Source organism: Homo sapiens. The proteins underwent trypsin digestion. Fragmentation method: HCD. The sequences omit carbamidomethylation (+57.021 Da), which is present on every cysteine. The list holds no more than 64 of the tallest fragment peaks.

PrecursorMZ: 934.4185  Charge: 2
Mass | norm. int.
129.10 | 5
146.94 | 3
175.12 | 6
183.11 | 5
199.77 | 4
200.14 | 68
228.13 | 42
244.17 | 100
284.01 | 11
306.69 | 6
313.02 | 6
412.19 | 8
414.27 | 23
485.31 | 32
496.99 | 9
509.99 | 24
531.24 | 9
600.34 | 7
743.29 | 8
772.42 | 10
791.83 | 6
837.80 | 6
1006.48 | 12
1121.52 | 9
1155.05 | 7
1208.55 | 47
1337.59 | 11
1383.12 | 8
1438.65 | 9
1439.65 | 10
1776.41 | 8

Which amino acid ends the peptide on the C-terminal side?
K (lysine).

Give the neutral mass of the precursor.
1866.822 Da [(m/z − 1.00728) × 2].

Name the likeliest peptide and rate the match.
NLSDTESDSM[+15.9949]TADAGLPK
ID confidence: very high, 99%

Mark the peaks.
| m/z | ion |
|---|---|
| 129.10 | y1-H2O |
| 200.14 | a2 |
| 228.13 | b2 |
| 244.17 | y2 |
| 412.19 | b4-H2O |
| 414.27 | y4 |
| 485.31 | y5 |
| 531.24 | b5 |
| 600.34 | y6 |
| 772.42 | y8 |
| 1006.48 | y10 |
| 1121.52 | y11 |
| 1208.55 | y12 |
| 1337.59 | y13 |
| 1438.65 | y14 |
| 1439.65 | y14 iso1 |

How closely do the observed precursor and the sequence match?
m/z (calc) = 934.4149; error = +3.8 ppm.